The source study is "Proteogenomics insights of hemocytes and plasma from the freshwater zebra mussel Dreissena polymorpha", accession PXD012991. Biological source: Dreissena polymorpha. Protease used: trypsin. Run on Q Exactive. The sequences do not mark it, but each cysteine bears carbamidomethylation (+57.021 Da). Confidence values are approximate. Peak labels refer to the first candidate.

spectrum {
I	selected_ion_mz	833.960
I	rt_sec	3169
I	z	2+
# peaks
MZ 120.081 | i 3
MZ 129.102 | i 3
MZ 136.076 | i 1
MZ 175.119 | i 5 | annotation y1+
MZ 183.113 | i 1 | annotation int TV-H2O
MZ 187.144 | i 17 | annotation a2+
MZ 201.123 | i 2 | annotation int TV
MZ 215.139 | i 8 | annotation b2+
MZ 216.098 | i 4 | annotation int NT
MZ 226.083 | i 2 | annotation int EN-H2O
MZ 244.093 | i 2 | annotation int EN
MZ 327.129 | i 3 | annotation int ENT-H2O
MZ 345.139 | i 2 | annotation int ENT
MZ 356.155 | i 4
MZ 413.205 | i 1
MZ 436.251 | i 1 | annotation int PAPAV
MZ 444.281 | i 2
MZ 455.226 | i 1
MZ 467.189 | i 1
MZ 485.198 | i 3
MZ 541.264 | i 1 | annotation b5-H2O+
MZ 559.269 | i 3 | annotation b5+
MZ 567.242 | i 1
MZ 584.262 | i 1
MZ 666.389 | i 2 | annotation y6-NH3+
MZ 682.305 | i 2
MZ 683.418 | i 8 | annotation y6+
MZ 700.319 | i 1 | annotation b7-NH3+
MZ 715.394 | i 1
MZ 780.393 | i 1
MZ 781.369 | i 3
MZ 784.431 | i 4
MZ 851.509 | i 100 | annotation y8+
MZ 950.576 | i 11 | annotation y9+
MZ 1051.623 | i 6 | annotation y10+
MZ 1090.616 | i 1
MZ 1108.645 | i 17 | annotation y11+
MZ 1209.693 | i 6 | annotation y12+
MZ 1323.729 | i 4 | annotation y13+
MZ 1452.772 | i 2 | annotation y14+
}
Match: TIENTGTVPAPAVQIR [confident, 99%]
Formula: C72H123N21O24
Monoisotopic mass: 1665.9050 Da
Cleavages seen: 9 of 15
Precursor neutral mass: 1665.905 Da